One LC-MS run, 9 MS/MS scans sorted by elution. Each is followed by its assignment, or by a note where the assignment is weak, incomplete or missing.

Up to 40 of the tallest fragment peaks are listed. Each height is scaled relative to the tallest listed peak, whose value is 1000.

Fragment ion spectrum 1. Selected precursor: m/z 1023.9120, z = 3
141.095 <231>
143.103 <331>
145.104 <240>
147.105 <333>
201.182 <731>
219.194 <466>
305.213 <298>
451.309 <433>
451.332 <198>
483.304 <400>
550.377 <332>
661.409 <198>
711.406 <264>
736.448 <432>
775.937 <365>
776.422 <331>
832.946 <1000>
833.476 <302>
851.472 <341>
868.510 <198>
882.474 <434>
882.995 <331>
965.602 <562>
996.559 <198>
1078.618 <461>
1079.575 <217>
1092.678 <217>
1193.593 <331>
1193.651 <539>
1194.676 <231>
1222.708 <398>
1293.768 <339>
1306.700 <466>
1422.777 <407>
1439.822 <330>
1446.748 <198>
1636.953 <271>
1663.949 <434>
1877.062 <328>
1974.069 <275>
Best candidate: (itraq8)-K(itraq8)LDQEAEQNVIN(deam)GVADGEVK(itraq8)
Reliability: 0.80
Close rivals: (itraq8)-K(itraq8)LDQEAEQNVINGVADGEVK(itraq8) isolated at M+1, 0.10
The extra dalton could be deamidation or an isotope peak.
Observed mass: 3068.714 Da
Fragment annotation (first sequence):
141.095 <231> = ?
143.103 <331> = ?
145.104 <240> = ?
147.105 <333> = ?
201.182 <731> = ?
219.194 <466> = ?
305.213 <298> = whole tag
451.309 <433> = y1
451.332 <198> = ?
483.304 <400> = b3^2
550.377 <332> = y2
661.409 <198> = y3-H2O
711.406 <264> = ?
736.448 <432> = y4
775.937 <365> = b8^2
776.422 <331> = ?
832.946 <1000> = b9^2
833.476 <302> = y5-H2O
851.472 <341> = y5
868.510 <198> = ?
882.474 <434> = b10^2
882.995 <331> = ?
965.602 <562> = b3
996.559 <198> = b12^2
1078.618 <461> = y8
1079.575 <217> = ?
1092.678 <217> = ?
1193.593 <331> = ?
1193.651 <539> = y9
1194.676 <231> = ?
1222.708 <398> = b5
1293.768 <339> = b6
1306.700 <466> = y10
1422.777 <407> = b7
1439.822 <330> = ?
1446.748 <198> = ?
1636.953 <271> = ?
1663.949 <434> = ?
1877.062 <328> = b11
1974.069 <275> = b12-H2O

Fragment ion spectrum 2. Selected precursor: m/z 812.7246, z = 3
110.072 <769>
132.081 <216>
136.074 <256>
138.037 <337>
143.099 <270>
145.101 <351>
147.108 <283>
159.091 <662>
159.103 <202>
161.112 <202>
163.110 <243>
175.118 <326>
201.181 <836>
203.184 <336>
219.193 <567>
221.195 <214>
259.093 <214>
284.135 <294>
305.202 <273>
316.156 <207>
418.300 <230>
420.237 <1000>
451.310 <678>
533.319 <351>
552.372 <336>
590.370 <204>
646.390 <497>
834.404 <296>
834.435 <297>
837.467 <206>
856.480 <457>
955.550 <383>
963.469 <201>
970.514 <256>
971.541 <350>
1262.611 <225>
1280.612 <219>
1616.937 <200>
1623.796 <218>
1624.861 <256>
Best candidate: (itraq8)-DLWDETSEWNSDTTK(itraq8) isolated at M+1
Reliability: 0.70
Close rivals: (itraq8)-DLWDETSEWN(deam)SDTTK(itraq8), 0.30
The extra dalton could be deamidation or an isotope peak.
Observed mass: 2435.152 Da (M+1 peak)
Fragment annotation (first sequence):
110.072 <769> = ?
132.081 <216> = ?
136.074 <256> = ?
138.037 <337> = ?
143.099 <270> = ?
145.101 <351> = ?
147.108 <283> = ?
159.091 <662> = imm W
159.103 <202> = ?
161.112 <202> = ?
163.110 <243> = ?
175.118 <326> = ?
201.181 <836> = ?
203.184 <336> = ?
219.193 <567> = ?
221.195 <214> = ?
259.093 <214> = ?
284.135 <294> = ?
305.202 <273> = ?
316.156 <207> = ?
418.300 <230> = ?
420.237 <1000> = b1
451.310 <678> = y1
533.319 <351> = b2
552.372 <336> = y2
590.370 <204> = ?
646.390 <497> = ?
834.404 <296> = ?
834.435 <297> = b4
837.467 <206> = y5-H2O
856.480 <457> = ?
955.550 <383> = ?
963.469 <201> = b5
970.514 <256> = ?
971.541 <350> = ?
1262.611 <225> = ?
1280.612 <219> = b8
1616.937 <200> = ?
1623.796 <218> = ?
1624.861 <256> = ?

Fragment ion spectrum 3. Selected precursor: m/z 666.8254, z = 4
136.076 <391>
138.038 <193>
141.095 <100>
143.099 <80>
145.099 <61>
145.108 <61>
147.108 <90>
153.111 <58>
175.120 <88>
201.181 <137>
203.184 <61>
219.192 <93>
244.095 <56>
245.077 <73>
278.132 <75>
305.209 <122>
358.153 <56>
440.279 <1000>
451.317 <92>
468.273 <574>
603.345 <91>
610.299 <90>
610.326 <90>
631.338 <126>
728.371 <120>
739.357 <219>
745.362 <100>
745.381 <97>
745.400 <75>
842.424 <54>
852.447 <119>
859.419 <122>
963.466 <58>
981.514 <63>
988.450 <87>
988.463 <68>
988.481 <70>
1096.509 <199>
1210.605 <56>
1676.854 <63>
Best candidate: (itraq8)-YYGGNEYIDMAETLC(cam)QK(itraq8) isolated at M+1
Reliability: 0.80
Close rivals: (itraq8)-YYGGNEYIDMAETLC(cam)Q(deam)K(itraq8), 0.05
The extra dalton could be deamidation or an isotope peak.
Observed mass: 2663.272 Da (M+1 peak)
Fragment annotation (first sequence):
136.076 <391> = imm Y
138.038 <193> = ?
141.095 <100> = ?
143.099 <80> = ?
145.099 <61> = ?
145.108 <61> = ?
147.108 <90> = ?
153.111 <58> = ?
175.120 <88> = ?
201.181 <137> = ?
203.184 <61> = ?
219.192 <93> = ?
244.095 <56> = ?
245.077 <73> = ?
278.132 <75> = ?
305.209 <122> = ?
358.153 <56> = ?
440.279 <1000> = a1
451.317 <92> = y1
468.273 <574> = b1
603.345 <91> = a2
610.299 <90> = ?
610.326 <90> = ?
631.338 <126> = b2
728.371 <120> = ?
739.357 <219> = ?
745.362 <100> = ?
745.381 <97> = b4
745.400 <75> = ?
842.424 <54> = ?
852.447 <119> = ?
859.419 <122> = b5
963.466 <58> = ?
981.514 <63> = ?
988.450 <87> = ?
988.463 <68> = b6
988.481 <70> = y14^2
1096.509 <199> = ?
1210.605 <56> = ?
1676.854 <63> = ?

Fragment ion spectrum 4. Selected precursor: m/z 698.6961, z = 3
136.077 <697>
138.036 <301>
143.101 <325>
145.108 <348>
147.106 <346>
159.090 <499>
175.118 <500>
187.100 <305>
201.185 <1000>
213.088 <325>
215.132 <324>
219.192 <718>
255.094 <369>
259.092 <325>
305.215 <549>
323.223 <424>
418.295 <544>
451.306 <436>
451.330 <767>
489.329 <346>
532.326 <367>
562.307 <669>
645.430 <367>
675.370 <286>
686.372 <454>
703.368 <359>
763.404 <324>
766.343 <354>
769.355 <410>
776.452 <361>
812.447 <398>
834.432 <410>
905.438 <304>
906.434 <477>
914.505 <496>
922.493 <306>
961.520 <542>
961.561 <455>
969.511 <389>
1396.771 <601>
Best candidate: (itraq8)-QELTGQVQAMTQDLAR isolated at M+1
Reliability: 0.60
Close rivals: (itraq8)-QELTGQVQ(deam)AMTQDLAR, 0.15
The extra dalton could be deamidation or an isotope peak.
Observed mass: 2093.066 Da (M+1 peak)
Fragment annotation (first sequence):
136.077 <697> = ?
138.036 <301> = ?
143.101 <325> = ?
145.108 <348> = ?
147.106 <346> = ?
159.090 <499> = ?
175.118 <500> = y1
187.100 <305> = ?
201.185 <1000> = ?
213.088 <325> = ?
215.132 <324> = ?
219.192 <718> = ?
255.094 <369> = ?
259.092 <325> = ?
305.215 <549> = ?
323.223 <424> = ?
418.295 <544> = ?
451.306 <436> = ?
451.330 <767> = ?
489.329 <346> = ?
532.326 <367> = ?
562.307 <669> = b2
645.430 <367> = ?
675.370 <286> = ?
686.372 <454> = ?
703.368 <359> = y6
763.404 <324> = ?
766.343 <354> = ?
769.355 <410> = ?
776.452 <361> = b4
812.447 <398> = ?
834.432 <410> = ?
905.438 <304> = y8
906.434 <477> = y8 M+1
914.505 <496> = ?
922.493 <306> = ?
961.520 <542> = b6
961.561 <455> = ?
969.511 <389> = ?
1396.771 <601> = ?

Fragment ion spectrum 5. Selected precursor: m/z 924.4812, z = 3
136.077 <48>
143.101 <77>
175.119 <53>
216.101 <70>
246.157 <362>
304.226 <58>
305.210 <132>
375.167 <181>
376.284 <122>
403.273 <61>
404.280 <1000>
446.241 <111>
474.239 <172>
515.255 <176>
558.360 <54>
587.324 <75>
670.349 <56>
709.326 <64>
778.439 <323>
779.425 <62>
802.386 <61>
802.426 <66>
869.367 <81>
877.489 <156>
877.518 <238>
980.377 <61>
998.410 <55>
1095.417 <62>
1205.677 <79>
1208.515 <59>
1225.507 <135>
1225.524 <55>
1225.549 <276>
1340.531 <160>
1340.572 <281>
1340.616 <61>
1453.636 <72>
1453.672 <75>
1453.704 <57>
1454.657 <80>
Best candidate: (itraq8)-VPGYGVITNIIN(deam)GGLEC(cam)GHGPDAR
Reliability: 0.98
PTMs: an iTRAQ 8-plex tag on the N-terminus, deamidation on N12 and carbamidomethylation on C17 | Error: +7.3 ppm | Observed mass: 2770.422 Da
Fragment annotation:
136.077 <48> = imm Y
143.101 <77> = ?
175.119 <53> = y1
216.101 <70> = ?
246.157 <362> = y2
304.226 <58> = ?
305.210 <132> = whole tag
375.167 <181> = internal PGYG
376.284 <122> = a1
403.273 <61> = ?
404.280 <1000> = b1
446.241 <111> = ?
474.239 <172> = ?
515.255 <176> = y5
558.360 <54> = b3
587.324 <75> = ?
670.349 <56> = ?
709.326 <64> = y7
778.439 <323> = b5
779.425 <62> = ?
802.386 <61> = ?
802.426 <66> = ?
869.367 <81> = y8
877.489 <156> = ?
877.518 <238> = b6
980.377 <61> = ?
998.410 <55> = y9
1095.417 <62> = ?
1205.677 <79> = b9
1208.515 <59> = y12-NH3
1225.507 <135> = ?
1225.524 <55> = ?
1225.549 <276> = y12
1340.531 <160> = ?
1340.572 <281> = y13
1340.616 <61> = ?
1453.636 <72> = y14
1453.672 <75> = ?
1453.704 <57> = ?
1454.657 <80> = ?

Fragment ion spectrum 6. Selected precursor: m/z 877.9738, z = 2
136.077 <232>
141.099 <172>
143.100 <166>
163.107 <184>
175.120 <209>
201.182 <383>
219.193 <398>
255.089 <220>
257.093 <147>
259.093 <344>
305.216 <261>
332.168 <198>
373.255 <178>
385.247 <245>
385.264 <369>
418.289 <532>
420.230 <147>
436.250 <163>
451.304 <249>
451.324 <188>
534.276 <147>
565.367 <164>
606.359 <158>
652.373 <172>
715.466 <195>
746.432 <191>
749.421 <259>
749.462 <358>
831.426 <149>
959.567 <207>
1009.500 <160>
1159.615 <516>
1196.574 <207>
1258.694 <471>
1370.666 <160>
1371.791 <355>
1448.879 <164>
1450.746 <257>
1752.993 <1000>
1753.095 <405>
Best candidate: (itraq8)-DNVLFGSAFDPIR
Reliability: 0.75
Observed mass: 1753.933 Da
Fragment annotation:
136.077 <232> = ?
141.099 <172> = ?
143.100 <166> = ?
163.107 <184> = ?
175.120 <209> = y1
201.182 <383> = ?
219.193 <398> = ?
255.089 <220> = ?
257.093 <147> = ?
259.093 <344> = ?
305.216 <261> = ?
332.168 <198> = ?
373.255 <178> = ?
385.247 <245> = y3
385.264 <369> = ?
418.289 <532> = ?
420.230 <147> = b1
436.250 <163> = ?
451.304 <249> = ?
451.324 <188> = ?
534.276 <147> = b2
565.367 <164> = ?
606.359 <158> = ?
652.373 <172> = ?
715.466 <195> = ?
746.432 <191> = b4
749.421 <259> = ?
749.462 <358> = ?
831.426 <149> = ?
959.567 <207> = ?
1009.500 <160> = y9
1159.615 <516> = ?
1196.574 <207> = ?
1258.694 <471> = ?
1370.666 <160> = b10
1371.791 <355> = ?
1448.879 <164> = ?
1450.746 <257> = ?
1752.993 <1000> = ?
1753.095 <405> = ?

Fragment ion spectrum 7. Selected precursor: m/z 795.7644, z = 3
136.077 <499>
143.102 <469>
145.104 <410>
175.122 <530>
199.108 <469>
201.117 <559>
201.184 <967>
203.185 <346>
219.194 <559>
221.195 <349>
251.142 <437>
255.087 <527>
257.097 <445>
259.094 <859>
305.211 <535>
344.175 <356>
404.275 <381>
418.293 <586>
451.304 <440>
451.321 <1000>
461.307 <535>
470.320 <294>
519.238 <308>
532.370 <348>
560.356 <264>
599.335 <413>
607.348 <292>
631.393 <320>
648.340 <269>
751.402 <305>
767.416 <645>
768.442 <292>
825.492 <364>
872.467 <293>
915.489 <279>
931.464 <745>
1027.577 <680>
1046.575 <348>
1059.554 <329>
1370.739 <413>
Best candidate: (itraq8)-LYGEFLINAQGEDVVSGIR isolated at M+1
Reliability: 0.50
Close rivals: (itraq8)-LYGEFLIN(deam)AQGEDVVSGIR, 0.05
The extra dalton could be deamidation or an isotope peak.
Observed mass: 2384.271 Da (M+1 peak)
Fragment annotation (first sequence):
136.077 <499> = imm Y
143.102 <469> = ?
145.104 <410> = ?
175.122 <530> = y1
199.108 <469> = ?
201.117 <559> = ?
201.184 <967> = ?
203.185 <346> = ?
219.194 <559> = ?
221.195 <349> = ?
251.142 <437> = ?
255.087 <527> = ?
257.097 <445> = ?
259.094 <859> = ?
305.211 <535> = whole tag
344.175 <356> = ?
404.275 <381> = ?
418.293 <586> = b1
451.304 <440> = ?
451.321 <1000> = ?
461.307 <535> = ?
470.320 <294> = ?
519.238 <308> = ?
532.370 <348> = ?
560.356 <264> = ?
599.335 <413> = ?
607.348 <292> = ?
631.393 <320> = ?
648.340 <269> = ?
751.402 <305> = ?
767.416 <645> = b4
768.442 <292> = ?
825.492 <364> = ?
872.467 <293> = ?
915.489 <279> = ?
931.464 <745> = ?
1027.577 <680> = b6
1046.575 <348> = ?
1059.554 <329> = y10
1370.739 <413> = ?

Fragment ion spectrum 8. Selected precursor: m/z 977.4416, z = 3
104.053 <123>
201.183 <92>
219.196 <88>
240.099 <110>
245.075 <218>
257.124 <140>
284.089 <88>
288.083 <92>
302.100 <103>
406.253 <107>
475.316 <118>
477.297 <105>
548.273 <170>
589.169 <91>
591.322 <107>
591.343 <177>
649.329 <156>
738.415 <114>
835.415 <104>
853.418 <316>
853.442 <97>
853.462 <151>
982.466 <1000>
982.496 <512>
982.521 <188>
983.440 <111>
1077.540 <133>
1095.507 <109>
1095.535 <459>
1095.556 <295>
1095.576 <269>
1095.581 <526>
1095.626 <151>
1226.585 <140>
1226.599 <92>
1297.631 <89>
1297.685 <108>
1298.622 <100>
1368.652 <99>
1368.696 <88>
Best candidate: (itraq8)-TANFDELMAAAAAEDGEN(deam)GDIDEQGA
Reliability: 0.45
Close rivals: (itraq8)-TANFDELMAAAAAEDGENGDIDEQGA isolated at M+1, 0.45
The extra dalton could be deamidation or an isotope peak.
Observed mass: 2929.303 Da
Fragment annotation (first sequence):
104.053 <123> = imm M
201.183 <92> = ?
219.196 <88> = ?
240.099 <110> = ?
245.075 <218> = ?
257.124 <140> = y3-H2O
284.089 <88> = internal EDG-H2O
288.083 <92> = internal N(deam)GD
302.100 <103> = internal EDG
406.253 <107> = b1
475.316 <118> = ?
477.297 <105> = b2
548.273 <170> = ?
589.169 <91> = ?
591.322 <107> = ?
591.343 <177> = b3
649.329 <156> = ?
738.415 <114> = b4
835.415 <104> = b5-H2O
853.418 <316> = ?
853.442 <97> = b5
853.462 <151> = ?
982.466 <1000> = b6
982.496 <512> = ?
982.521 <188> = ?
983.440 <111> = ?
1077.540 <133> = b7-H2O
1095.507 <109> = ?
1095.535 <459> = ?
1095.556 <295> = b7
1095.576 <269> = ?
1095.581 <526> = ?
1095.626 <151> = ?
1226.585 <140> = ?
1226.599 <92> = b8
1297.631 <89> = b9
1297.685 <108> = ?
1298.622 <100> = ?
1368.652 <99> = ?
1368.696 <88> = b10

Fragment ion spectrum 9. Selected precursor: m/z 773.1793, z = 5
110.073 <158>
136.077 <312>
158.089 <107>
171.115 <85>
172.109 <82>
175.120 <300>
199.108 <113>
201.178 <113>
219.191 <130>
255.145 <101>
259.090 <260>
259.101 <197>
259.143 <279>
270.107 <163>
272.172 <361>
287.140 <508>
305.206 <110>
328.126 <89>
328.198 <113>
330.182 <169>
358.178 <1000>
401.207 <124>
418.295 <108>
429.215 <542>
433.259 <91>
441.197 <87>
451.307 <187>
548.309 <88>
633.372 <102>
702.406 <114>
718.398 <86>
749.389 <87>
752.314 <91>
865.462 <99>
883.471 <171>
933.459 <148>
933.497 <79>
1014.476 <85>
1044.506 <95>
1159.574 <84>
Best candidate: (itraq8)-QSLSYLDGSLPGDYGFDPLGLSDPEGTGGFIEPR isolated at M+1
Reliability: 0.60
Observed mass: 3860.860 Da (M+1 peak)
Fragment annotation:
110.073 <158> = ?
136.077 <312> = imm Y
158.089 <107> = ?
171.115 <85> = ?
172.109 <82> = ?
175.120 <300> = y1
199.108 <113> = ?
201.178 <113> = ?
219.191 <130> = ?
255.145 <101> = y2-NH3
259.090 <260> = ?
259.101 <197> = ?
259.143 <279> = ?
270.107 <163> = internal PGD
272.172 <361> = y2
287.140 <508> = ?
305.206 <110> = ?
328.126 <89> = ?
328.198 <113> = ?
330.182 <169> = ?
358.178 <1000> = ?
401.207 <124> = y3
418.295 <108> = ?
429.215 <542> = ?
433.259 <91> = ?
441.197 <87> = ?
451.307 <187> = ?
548.309 <88> = ?
633.372 <102> = ?
702.406 <114> = b4-H2O
718.398 <86> = y6
749.389 <87> = ?
752.314 <91> = ?
865.462 <99> = b5-H2O
883.471 <171> = b5
933.459 <148> = ?
933.497 <79> = y9
1014.476 <85> = ?
1044.506 <95> = y10-H2O
1159.574 <84> = y11

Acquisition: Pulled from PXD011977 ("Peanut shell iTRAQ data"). The sample is from Arachis hypogaea. The sample: run type: fraction series; material: shell; extract: high-pH reversed-phase peptide fraction; itraq channels: mixed treatment conditions. Protease used: trypsin. Acquisition instrument: TripleTOF 5600.